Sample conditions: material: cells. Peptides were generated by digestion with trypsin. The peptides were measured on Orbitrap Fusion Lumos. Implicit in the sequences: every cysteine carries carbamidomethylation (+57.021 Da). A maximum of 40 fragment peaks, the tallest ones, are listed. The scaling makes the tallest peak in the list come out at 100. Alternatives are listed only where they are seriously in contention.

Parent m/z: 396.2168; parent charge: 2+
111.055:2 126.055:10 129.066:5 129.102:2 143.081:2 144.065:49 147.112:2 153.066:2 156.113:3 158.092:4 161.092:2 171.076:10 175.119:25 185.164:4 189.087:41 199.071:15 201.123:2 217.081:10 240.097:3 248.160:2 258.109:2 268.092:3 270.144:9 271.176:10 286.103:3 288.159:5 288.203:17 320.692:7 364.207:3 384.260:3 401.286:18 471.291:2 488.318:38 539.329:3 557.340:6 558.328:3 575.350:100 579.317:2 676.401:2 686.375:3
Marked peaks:
ion	m/z
y1 +R	175.12
y2 +L	288.20
y3 +L	401.29
y4 +S	488.32
y5 +S	575.35
y6 +T	676.40
b2 +DT	217.08
y1-NH3	158.09
y2-NH3	271.18
y3-NH3	384.26
y4-NH3	471.29
y5-H2O	557.34
y5-NH3	558.33
b2-H2O	199.07
b3-H2O	286.10
a2	189.09
int. SL	201.12
Candidate peptides:
* DTSSLLR [highly likely, 90%]
* DTSSILR [less likely, 10%]
The sequence fits with Ile and with Leu.
Modifications: none; Elemental formula: C32H58N10O13; Share of listed intensity explained: 69%; Backbone bonds with an ion: 6 of 6; Precursor neutral mass: 790.419 Da; Residues whose order the peaks leave open: none